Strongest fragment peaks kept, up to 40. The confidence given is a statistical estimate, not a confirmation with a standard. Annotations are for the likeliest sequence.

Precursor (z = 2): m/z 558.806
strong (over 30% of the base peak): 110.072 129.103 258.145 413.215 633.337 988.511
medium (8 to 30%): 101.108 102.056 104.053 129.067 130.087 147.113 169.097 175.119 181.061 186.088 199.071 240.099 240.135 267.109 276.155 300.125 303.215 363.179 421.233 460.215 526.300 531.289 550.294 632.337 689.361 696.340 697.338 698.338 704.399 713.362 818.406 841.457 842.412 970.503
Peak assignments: 147.113 -> y1, 276.155 -> y2, 413.215 -> y3, 526.300 -> y4, 689.361 -> y5, 818.406 -> y6, 988.511 -> y8, 704.399 -> b6, 841.457 -> b7, 421.233 -> b7++, 970.503 -> b8, 129.103 -> y1-H2O, 130.087 -> y1-NH3, 258.145 -> y2-H2O, 169.097 -> b2-NH3, 101.108 -> a1, 550.294 -> p-NH3++, 267.109 -> internal HE, 102.056 -> E immonium, 110.072 -> H immonium
Hits: {"KGLEYLHEK": "99%"}
Molecular formula: C51H81N13O15
Bond coverage: 7 of 8
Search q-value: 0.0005
Measured neutral mass: 1115.597 Da

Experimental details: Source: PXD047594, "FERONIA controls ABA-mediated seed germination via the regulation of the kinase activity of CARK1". Material from Arabidopsis thaliana was analysed. Conditions of this sample: material: immunoprecipitated protein; extract: immunoprecipitation, tryptic digest. Proteins were proteolysed with trypsin. Which instrument and fragmentation? Q Exactive HF and HCD.